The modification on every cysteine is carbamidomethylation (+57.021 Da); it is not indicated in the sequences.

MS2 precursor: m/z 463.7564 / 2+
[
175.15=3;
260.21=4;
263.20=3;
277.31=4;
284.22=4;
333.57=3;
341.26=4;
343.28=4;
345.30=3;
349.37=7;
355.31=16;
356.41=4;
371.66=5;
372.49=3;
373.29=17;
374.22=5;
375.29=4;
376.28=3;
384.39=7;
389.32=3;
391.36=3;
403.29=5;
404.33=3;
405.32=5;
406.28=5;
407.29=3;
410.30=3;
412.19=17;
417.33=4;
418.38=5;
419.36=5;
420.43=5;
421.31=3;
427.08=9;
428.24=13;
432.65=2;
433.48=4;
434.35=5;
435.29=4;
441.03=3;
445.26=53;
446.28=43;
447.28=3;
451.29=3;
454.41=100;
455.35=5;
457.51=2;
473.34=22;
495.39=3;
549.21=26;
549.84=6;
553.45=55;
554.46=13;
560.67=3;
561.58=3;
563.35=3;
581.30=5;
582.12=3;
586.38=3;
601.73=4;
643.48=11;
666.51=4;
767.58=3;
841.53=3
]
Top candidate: SPKAPPSSR - 20%; GLP(+15.99)GP(+15.99)P(+15.99)GRK - 5%
Different peptides fit this precursor.
Ion assignments under the best match: 175.15 = y1, 349.37 = y3, 384.39 = b4, 428.24 = y4-H2O, 454.41 = parent-H2O^2

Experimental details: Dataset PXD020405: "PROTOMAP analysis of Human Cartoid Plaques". In terms of species, the sample is from Homo sapiens. Sample details: material: carotid atherosclerotic plaque tissue; clinical group: carotid atherosclerosis; method: SDS-PAGE in-gel tryptic digest, label-free LC-MS/MS; fraction: gel band 4. Digested with trypsin. Method used for fragmentation: CID. Expect fragment mass errors of up to 0.5 m/z.